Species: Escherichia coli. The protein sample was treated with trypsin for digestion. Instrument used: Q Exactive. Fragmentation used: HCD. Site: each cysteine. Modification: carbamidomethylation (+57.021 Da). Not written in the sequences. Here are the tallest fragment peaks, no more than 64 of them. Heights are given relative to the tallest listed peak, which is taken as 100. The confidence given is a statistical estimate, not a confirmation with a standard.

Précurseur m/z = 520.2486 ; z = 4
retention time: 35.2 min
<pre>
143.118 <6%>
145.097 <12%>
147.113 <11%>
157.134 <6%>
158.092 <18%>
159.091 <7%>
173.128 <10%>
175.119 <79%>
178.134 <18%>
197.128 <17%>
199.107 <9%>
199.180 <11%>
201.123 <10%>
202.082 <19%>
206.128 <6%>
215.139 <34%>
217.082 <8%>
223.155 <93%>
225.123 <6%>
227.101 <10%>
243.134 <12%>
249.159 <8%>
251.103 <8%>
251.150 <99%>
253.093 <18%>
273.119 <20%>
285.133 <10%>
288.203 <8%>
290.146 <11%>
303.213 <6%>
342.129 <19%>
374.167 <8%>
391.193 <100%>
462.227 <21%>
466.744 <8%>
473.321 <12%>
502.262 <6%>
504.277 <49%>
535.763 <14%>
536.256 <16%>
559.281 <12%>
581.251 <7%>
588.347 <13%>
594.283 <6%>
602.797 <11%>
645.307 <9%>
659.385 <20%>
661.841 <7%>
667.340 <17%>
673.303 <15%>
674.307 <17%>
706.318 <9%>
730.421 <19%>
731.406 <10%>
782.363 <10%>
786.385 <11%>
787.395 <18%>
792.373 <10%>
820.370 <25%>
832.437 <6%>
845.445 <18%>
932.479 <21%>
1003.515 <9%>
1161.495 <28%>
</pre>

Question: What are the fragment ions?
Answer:
y1 +R 175.119
y2 +D 290.146
y3 +T 391.193
y4 +I 504.277
y5 +Y 667.340
y6 +D 782.363
b2 +HL 251.150
b7 786.385
b8++ +H 462.227
b9++ +F 535.763
b12++ +PED 706.318
y1-NH3 158.092
y2-NH3 273.119
y3-NH3 374.167
a2 223.155
internal IT-H2O 197.128
internal PE-CO 199.107
internal IT 215.139
internal TD 217.082
internal PE 227.101
internal HF 285.133
internal PED 342.129
internal PEATHH 673.303

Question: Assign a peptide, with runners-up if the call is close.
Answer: HLPEATHHFPEDYITDR [99%]

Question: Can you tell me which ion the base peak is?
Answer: The peak at m/z 391.193 comes from y3, that is, the last 3 residues (TDR), charge 1+.

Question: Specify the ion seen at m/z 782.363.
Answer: At m/z 782.363: y6, corresponding to the last 6 residues (DYITDR), charge 1+.

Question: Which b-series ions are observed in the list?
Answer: b2, b7, b8, b9 and b12.